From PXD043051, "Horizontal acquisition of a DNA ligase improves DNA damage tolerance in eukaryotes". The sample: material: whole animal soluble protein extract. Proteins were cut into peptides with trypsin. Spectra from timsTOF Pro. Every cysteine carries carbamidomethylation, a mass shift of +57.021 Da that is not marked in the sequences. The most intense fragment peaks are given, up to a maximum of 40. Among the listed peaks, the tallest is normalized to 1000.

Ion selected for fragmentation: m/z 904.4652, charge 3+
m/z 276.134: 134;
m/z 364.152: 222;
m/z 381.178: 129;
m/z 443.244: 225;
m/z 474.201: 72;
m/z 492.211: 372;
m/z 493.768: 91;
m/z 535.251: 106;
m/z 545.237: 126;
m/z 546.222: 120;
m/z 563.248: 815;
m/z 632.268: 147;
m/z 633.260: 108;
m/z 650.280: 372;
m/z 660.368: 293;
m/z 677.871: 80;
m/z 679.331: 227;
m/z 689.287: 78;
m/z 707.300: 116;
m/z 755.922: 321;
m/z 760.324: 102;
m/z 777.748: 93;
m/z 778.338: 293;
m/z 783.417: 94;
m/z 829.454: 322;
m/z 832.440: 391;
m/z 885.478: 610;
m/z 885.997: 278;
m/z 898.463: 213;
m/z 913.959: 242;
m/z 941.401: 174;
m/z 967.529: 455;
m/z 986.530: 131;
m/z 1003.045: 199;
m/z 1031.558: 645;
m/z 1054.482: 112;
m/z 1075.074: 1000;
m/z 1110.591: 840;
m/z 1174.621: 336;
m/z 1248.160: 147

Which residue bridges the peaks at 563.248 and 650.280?
Gap of 87.032 observed, consistent with residue mass 87.032 for serine (S).

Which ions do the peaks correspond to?
660.368 is y6 | 885.478 is y8 +PQ | 443.244 is y8^2 | 967.529 is y17^2 | 1003.045 is y18^2 +A | 1031.558 is y19^2 +G | 1075.074 is y20^2 +S | 1110.591 is y21^2 +A | 1174.621 is y22^2 +Q | 1248.160 is y23^2 +F | 364.152 is b3 +SEF | 492.211 is b4 +Q | 563.248 is b5 +A | 650.280 is b6 +S | 707.300 is b7 +G | 778.338 is b8 +A | 941.401 is b9 +Y | 1054.482 is b10 +I | 679.331 is b12^2 +FR | 474.201 is b4-H2O | 545.237 is b5-H2O | 546.222 is b5-NH3 | 632.268 is b6-H2O | 633.260 is b6-NH3 | 689.287 is b7-H2O | 760.324 is b8-H2O | 535.251 is a5 | 898.463 is precursor-H2O^3 | 276.134 is internal-FQ

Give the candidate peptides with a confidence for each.
SEFQASGAYIFRPVSADPQPVSTTR - probable

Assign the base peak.
For m/z 1075.074, the assignment is y20^2: the last 20 residues (SGAYIFRPVSADPQPVSTTR), charge 2+.